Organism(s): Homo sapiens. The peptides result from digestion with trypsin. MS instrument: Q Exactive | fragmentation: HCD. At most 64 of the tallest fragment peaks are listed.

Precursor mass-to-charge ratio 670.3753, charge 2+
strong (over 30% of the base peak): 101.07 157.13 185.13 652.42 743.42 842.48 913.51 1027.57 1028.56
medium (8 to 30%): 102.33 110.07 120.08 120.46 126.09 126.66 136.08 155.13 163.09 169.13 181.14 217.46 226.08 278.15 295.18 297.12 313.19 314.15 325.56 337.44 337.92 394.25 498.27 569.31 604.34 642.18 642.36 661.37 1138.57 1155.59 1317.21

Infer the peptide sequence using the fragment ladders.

A precursor at m/z 670.3753 with charge 2+ means a neutral mass of 1338.736 Da.

y series from the C-terminal end, starting value H2O + H+ (19.018):
y1 181.14: +162.12 = R(+6.02)
y2 295.18: +114.04 = N
y3 394.25: +99.07 = V
y5 642.36: +248.11 = maybe F + T; order not shown
y6 743.42: +101.06 = T
y7 842.48: +99.06 = V
y8 913.51: +71.03 = A
y9 1027.57: +114.06 = N
Difference between MH+ and the last y ion: 312.17 = a gap of unknown composition

b ladder, starting at 1.007 for a proton, read from the N-terminus:
b2 185.13: +184.12 = maybe A + L/I; order not shown
b3 313.19: +128.06 = Q
b5 498.27: +185.08 = maybe A + N, or G + Q; order not shown

Result: <gap 184.12>QNAVT<gap 248.11>VNR(+6), incomplete where a mass is shown.

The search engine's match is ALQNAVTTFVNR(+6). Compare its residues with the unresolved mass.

AL accounts for the 184.12 gap (calc. 184.121).
TF accounts for the 248.11 gap (calc. 248.116).
Total: 1338.735 Da calculated, 1338.736 Da from the precursor.

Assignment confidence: confident, 99%
Fragment assignments:
ion	m/z
Q immonium	101.07
F immonium	120.08
a2	157.13
y1	181.14
b2	185.13
y2-17	278.15
y2	295.18
b3	313.19
internal-QNA	314.15
y3	394.25
b5	498.27
y10-18^2	569.31
y5	642.36
prec-18^2	661.37
y6	743.42
y7	842.48
y8	913.51
y9	1027.57
b10-17	1028.56